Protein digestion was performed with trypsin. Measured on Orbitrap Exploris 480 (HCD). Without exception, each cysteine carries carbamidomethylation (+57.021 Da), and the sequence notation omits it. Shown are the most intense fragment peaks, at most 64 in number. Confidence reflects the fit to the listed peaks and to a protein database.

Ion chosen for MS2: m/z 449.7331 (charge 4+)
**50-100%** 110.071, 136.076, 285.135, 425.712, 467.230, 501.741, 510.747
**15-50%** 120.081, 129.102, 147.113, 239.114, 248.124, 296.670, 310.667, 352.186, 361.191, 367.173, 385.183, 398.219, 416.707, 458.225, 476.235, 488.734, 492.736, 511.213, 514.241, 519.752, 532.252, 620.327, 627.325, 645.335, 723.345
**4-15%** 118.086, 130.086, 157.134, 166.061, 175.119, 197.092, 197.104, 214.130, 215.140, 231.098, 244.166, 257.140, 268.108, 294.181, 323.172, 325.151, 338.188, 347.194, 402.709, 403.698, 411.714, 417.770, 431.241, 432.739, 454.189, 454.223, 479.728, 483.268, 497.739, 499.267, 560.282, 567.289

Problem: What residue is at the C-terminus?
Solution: Q, that is, glutamine.

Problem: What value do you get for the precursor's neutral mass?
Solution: 1794.903 Da, calculated as (m/z − 1.00728) × 4.

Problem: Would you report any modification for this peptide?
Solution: The answer is no.

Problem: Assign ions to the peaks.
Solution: 110.071 [immonium H]; 120.081 [immonium F]; 197.104 [b2-NH3]; 214.130 [b2]; 231.098 [y2-NH3]; 239.114 [int. TH]; 248.124 [y2]; 257.140 [int. FH-CO]; 285.135 [int. FH]; 310.667 [b6++]; 323.172 [y5++]; 352.186 [b7-H2O++]; 361.191 [b7++]; 367.173 [y3-H2O]; 385.183 [y3]; 398.219 [int. LFH]; 416.707 [b8-H2O++]; 425.712 [b8++]; 467.230 [b9-H2O++]; 476.235 [b9++]; 483.268 [b5]; 499.267 [int. LFHT]; 510.747 [b10-H2O++]; 514.241 [y4-H2O]; 519.752 [b10++]; 532.252 [y4]; 567.289 [b11-H2O++]; 620.327 [b6]; 627.325 [y5-H2O]; 645.335 [y5]

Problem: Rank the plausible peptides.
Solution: GRPATHTETSILFHTQ
Reliability: 0.99